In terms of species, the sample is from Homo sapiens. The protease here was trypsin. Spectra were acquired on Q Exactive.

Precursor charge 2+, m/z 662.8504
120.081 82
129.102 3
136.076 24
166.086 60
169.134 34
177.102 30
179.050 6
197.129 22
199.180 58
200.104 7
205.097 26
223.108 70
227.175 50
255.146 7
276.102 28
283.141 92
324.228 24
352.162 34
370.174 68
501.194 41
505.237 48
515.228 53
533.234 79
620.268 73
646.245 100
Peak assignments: y1 at 166.09, y2 at 223.11, y3 at 370.17, y4 at 533.23, y5 at 620.27, b2 at 227.18, b3 at 324.23, y2-H2O at 205.10, y4-H2O at 515.23, a2 at 199.18, internal-PV-CO at 169.13, internal-PV at 197.13, internal-PAN at 283.14, Imm-F at 120.08, Imm-Y at 136.08
Proposed sequence: LIPVPANSYFGF, very high, 99%
Modified residues: none
Molecular formula: C66H93N13O16
Calculated mass: 1323.6863 Da
Explained intensity: 73%
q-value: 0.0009
Observed mass: 1323.686 Da
Specificity: one end was not made by the enzyme